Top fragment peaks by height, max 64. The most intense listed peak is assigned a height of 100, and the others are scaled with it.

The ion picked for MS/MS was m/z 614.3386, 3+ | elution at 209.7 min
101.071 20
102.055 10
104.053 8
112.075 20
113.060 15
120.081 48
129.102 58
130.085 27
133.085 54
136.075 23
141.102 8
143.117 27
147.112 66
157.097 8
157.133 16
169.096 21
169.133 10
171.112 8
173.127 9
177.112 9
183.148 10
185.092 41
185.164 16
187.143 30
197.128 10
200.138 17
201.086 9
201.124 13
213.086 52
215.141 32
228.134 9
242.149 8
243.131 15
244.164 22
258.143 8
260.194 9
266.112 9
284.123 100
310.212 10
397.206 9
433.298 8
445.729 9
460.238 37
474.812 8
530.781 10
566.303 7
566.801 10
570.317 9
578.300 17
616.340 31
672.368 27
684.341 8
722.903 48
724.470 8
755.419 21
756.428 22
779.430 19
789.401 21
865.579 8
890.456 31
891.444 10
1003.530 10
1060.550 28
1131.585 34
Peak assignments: 147.112: y1 | 460.238: y4 | 789.401: y7 | 890.456: y8 | 445.729: y8²⁺ | 1003.530: y9 | 1060.550: y10 | 530.781: y10²⁺ | 1131.585: y11 | 566.303: y11²⁺ | 672.368: y13²⁺ | 722.903: y14²⁺ | 779.430: y15²⁺ | 213.086: b2 | 284.123: b3 | 397.206: b4 | 129.102: y1-H2O | 130.085: y1-NH3 | 570.317: y5-H2O | 266.112: b3-H2O | 185.092: a2 | 141.102: internal-PA-CO | 143.117: internal-VA-CO | 169.096: internal-PA | 171.112: internal-VA | 228.134: internal-VAG | 242.149: internal-AGL | 566.801: y11²⁺ M+1
Potential peptides:
1. DPALTLVAGLTSNKPTDK, confident
Mods: none
Elemental formula: C80H137N21O28
Mass error: -0.1 ppm
Matched intensity: 56%
Bond coverage: 11 of 17
Protein: Pyridoxal-dependent decarboxylase domain-containing protein 1 (PDXDC1, Q6P996)
Species: Homo sapiens
Order not fixed by the main ion series: D1-P2, L6-V7, S12-K14, P15-D17

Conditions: The sample was prepared from Homo sapiens. Conditions of this sample: material: colorectal tissue, microdissected cells (FFPE); clinical group: normal mucosa. Spectra were acquired by HCD fragmentation.